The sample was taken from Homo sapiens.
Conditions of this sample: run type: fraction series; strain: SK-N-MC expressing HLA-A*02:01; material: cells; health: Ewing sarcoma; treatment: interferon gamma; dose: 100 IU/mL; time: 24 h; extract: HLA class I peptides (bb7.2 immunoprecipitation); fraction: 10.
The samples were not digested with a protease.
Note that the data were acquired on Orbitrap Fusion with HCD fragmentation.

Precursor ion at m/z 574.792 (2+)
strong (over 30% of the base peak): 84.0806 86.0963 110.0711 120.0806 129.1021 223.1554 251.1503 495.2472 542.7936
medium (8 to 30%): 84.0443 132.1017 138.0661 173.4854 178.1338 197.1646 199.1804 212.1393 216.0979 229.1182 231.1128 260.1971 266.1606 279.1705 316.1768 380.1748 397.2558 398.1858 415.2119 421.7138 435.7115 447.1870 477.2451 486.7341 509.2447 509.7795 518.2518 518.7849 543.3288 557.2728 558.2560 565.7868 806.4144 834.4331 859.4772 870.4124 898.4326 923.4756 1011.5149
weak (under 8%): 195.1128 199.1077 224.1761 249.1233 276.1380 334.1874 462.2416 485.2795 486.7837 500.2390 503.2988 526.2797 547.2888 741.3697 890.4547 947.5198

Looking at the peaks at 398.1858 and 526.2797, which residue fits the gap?
The match is lysine (K): gap 128.0939, residue mass 128.0950.

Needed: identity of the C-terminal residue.
L/I, that is, leucine or isoleucine.

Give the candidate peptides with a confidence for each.
* HLM(ox)KSQEFL (prob. 0.99)

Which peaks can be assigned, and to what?
132.1017 = y1, 279.1705 = y2, 898.4326 = y7, 1011.5149 = y8, 251.1503 = b2, 398.1858 = b3, 526.2797 = b4, 741.3697 = b6, 870.4124 = b7, 435.7115 = b7++, 509.2447 = b8++, 834.4331 = y7-CH4SO, 947.5198 = y8-CH4SO, 334.1874 = b3-CH4SO, 380.1748 = b3-H2O, 806.4144 = b7-CH4SO, 500.2390 = b8-H2O++, 223.1554 = a2, 542.7936 = precursor-CH4SO++, 565.7868 = precursor-H2O++, 216.0979 = int SQ, 276.1380 = int M(ox)K, 84.0443 = immonium E-H2O, 84.0806 = immonium K-NH3, 86.0963 = immonium L/I, 110.0711 = immonium H, 120.0806 = immonium F

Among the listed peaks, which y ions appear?
y1, y2, y7 and y8.

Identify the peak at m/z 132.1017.
mz=132.1017; ion=y1; description=the last residue (L), charge 1+